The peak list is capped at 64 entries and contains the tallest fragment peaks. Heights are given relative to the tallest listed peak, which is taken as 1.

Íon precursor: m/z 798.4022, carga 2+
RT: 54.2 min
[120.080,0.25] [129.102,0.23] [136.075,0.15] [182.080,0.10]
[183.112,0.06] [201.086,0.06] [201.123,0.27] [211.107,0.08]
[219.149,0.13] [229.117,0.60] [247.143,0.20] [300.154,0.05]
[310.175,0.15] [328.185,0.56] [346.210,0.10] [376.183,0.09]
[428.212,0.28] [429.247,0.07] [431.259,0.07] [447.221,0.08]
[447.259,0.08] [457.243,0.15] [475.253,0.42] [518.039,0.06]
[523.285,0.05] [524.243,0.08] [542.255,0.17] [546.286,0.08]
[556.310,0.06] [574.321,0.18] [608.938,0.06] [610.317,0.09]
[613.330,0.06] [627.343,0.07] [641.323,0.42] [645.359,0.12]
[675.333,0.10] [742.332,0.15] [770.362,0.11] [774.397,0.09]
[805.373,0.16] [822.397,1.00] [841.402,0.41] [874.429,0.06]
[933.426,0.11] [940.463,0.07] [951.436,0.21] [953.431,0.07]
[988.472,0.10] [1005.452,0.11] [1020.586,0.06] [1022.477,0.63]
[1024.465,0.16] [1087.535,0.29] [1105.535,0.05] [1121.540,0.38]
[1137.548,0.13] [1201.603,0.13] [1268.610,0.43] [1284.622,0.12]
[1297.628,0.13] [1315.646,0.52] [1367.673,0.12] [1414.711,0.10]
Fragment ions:
| m/z | ion |
|---|---|
| 120.080 | immonium F |
| 136.075 | immonium Y |
| 182.080 | y1 |
| 201.086 | int(AE) |
| 201.123 | a2 |
| 211.107 | b2-18 |
| 219.149 | int(VF-28) |
| 229.117 | b2 |
| 247.143 | int(VF) |
| 300.154 | int(VAE) |
| 310.175 | b3-18 |
| 328.185 | b3 |
| 346.210 | int(VVF) |
| 428.212 | int(PDSK) |
| 429.247 | int(SKNV) |
| 447.221 | int(FVAE) |
| 447.259 | a4 |
| 457.243 | b4-18 |
| 475.253 | b4 |
| 523.285 | y4 |
| 542.255 | int(PDSKN) |
| 556.310 | b5-18 |
| 574.321 | b5 |
| 610.317 | y5 |
| 627.343 | b6-18 |
| 641.323 | int(PDSKNV) |
| 645.359 | b6 |
| 675.333 | y12-18^2 |
| 774.397 | b7 |
| 805.373 | y7-17 |
| 822.397 | y7 |
| 933.426 | y8-18 |
| 951.436 | y8 |
| 1005.452 | y9-17 |
| 1022.477 | y9 |
| 1121.540 | y10 |
| 1201.603 | b11 |
| 1268.610 | y11 |
| 1297.628 | b12-18 |
| 1315.646 | b12 |
| 1367.673 | y12 |
| 1414.711 | b13 |
Candidates, best first:
1. EVVFVAEPDSKNVY [99%]
Elemental formula: C73H110N16O24; Calculated monoisotopic mass: 1594.7879 Da; Precursor mass error: +1.2 ppm; Cleavages seen: 11 of 13; Neutral mass: 1594.790 Da; Order taken from the database: E1-V2, P8-D9

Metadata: The sample was prepared from Bos taurus. The peptides were analyzed without enzymatic digestion.